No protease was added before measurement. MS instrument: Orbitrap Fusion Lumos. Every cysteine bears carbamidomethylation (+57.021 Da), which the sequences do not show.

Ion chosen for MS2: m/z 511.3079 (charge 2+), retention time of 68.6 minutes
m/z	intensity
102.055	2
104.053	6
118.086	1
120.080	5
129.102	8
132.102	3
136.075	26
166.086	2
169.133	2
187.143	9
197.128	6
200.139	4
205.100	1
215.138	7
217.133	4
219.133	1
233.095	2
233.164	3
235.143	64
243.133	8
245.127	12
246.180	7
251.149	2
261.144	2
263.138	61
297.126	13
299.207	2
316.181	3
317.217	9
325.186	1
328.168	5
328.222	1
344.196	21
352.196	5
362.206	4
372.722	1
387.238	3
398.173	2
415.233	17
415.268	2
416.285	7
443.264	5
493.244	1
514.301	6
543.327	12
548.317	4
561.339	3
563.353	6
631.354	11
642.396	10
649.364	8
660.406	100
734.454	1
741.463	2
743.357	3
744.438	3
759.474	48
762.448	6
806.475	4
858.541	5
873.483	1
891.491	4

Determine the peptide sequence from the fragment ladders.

A neutral mass of 1020.601 Da follows from the precursor at m/z 511.3079 with charge 2+.

y ladder, read from the C-terminal end, beginning with water plus a proton (19.018):
y1 118.086: +99.068 = V
y2 246.180: +128.094 = K
y3 317.217: +71.037 = A
y4 416.285: +99.068 = V
y5 563.353: +147.068 = F
y6 660.406: +97.053 = P
y7 759.474: +99.068 = V
y8 858.541: +99.067 = V
Last y ion to MH+: 163.07 = Y

The b series goes from the N-terminus, and its starting value is a proton (1.007):
b2 263.138: +262.131 = a gap that could be V + Y
b3 362.206: +99.068 = V

The matched peptide reads YVVPFVAKV and has a calculated mass of 1020.601 Da.

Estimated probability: 99%
Assigned peaks:
y(1)	118.086
immonium F	120.080
immonium Y	136.075
VP-CO internal	169.133
VP internal	197.128
AK internal	200.139
a(2)	235.143
b(2)-H2O	245.127
y(2)	246.180
b(2)	263.138
y(3)-H2O	299.207
y(3)	317.217
b(3)-H2O	344.196
b(3)	362.206
PFVA internal	415.233
y(4)	416.285
VVPF internal	443.264
PFVAK internal	543.327
y(5)	563.353
y(6)	660.406
y(7)	759.474
y(8)	858.541